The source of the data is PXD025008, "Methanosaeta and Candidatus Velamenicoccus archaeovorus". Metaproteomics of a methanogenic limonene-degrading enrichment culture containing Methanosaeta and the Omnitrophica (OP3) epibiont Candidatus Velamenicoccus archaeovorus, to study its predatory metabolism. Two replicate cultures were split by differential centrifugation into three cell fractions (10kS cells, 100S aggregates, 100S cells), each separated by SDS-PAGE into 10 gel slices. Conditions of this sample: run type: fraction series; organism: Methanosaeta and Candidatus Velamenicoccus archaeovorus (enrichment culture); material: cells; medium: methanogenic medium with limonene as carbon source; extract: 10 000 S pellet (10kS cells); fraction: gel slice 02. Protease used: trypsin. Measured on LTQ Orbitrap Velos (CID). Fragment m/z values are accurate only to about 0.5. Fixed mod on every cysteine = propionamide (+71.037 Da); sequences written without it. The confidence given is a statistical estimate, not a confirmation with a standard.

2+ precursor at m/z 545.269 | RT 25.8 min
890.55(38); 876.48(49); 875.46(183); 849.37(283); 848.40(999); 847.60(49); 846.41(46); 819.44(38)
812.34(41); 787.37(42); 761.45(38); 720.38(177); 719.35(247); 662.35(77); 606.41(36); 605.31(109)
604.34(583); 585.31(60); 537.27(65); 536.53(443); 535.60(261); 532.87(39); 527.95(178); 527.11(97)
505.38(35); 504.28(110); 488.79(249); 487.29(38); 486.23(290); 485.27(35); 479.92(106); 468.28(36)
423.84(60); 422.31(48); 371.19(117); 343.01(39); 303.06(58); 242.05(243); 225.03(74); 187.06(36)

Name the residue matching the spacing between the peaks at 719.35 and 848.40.
That is a gap of 129.05, so it matches glutamate (E) (residue mass 129.04).

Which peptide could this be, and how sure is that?
IQEDPGFGAR [high, 99%]

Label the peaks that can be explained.
y6 604.34 | y7 719.35 | y8 848.40 | y9²⁺ 488.79 | b2 242.05 | b3 371.19 | b4 486.23 | b7 787.37 | y9-H2O²⁺ 479.92 | b2-NH3 225.03 | b4-H2O 468.28 | p-H2O²⁺ 536.53 | b4 M+1 487.29 | y6 M+1 605.31 | y8 M+1 849.37